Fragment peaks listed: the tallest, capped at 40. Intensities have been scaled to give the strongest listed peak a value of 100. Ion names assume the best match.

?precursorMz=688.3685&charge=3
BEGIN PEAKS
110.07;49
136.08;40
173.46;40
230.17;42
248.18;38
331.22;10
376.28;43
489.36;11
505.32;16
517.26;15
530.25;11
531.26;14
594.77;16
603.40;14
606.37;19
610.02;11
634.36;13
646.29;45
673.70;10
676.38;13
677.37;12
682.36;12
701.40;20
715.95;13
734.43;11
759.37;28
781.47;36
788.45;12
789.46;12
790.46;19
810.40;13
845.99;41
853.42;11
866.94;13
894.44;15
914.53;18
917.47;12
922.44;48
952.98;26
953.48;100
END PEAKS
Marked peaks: 136.08 is imm Y | 230.17 is cleaved tag | 331.22 is b1 | 376.28 is y1 | 505.32 is y2 | 606.37 is y3 | 682.36 is precursor-H2O+++ | 734.43 is y4 | 788.45 is b5 | 810.40 is y11++ | 866.94 is y12++
Candidate: (tmt)-TIC(cam)AILENYQTEK(tmt) + a sodium ion in place of a proton (+21.982 Da) (site open)
Conf.: 0.90
Protein: Serine--tRNA ligase, cytoplasmic (SARS1, P49591) | Protein's organism: Homo sapiens

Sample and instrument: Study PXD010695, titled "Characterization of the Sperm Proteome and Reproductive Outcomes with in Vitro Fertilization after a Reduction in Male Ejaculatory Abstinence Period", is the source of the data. The origin of the sample is Homo sapiens. Experimental condition: material: sperm from semen; clinical group: normal. Proteolysis was carried out with trypsin. Mass spectrometer: Orbitrap Fusion. Fragmentation method: HCD.